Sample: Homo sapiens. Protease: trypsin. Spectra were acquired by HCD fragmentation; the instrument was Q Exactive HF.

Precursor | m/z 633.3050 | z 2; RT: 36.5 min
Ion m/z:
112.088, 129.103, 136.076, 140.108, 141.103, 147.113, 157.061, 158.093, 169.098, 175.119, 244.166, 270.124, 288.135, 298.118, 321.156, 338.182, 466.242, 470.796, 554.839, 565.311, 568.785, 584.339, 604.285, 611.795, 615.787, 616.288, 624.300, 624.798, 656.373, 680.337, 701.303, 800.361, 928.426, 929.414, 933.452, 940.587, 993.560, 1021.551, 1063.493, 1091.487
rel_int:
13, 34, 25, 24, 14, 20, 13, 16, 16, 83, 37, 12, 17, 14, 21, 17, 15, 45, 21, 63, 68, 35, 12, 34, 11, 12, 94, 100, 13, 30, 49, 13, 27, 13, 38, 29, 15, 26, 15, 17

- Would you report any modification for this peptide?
  No.

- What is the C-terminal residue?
  Arginine, symbol R.

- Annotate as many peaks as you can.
  175.119 = y1; 338.182 = y2; 466.242 = y3; 565.311 = y4; 680.337 = y5; 568.785 = y8++; 701.303 = b5; 800.361 = b6; 928.426 = b7; 1091.487 = b8; 158.093 = y1-NH3; 321.156 = y2-NH3; 933.452 = y7-NH3; 298.118 = b2-H2O; 288.135 = a2; 1063.493 = a8; 624.300 = parent-H2O++; 624.798 = parent-NH3++; 112.088 = imm R-NH3; 136.076 = imm Y

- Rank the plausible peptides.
  EWNRDVQYR
Estimated confidence: very strong, 99%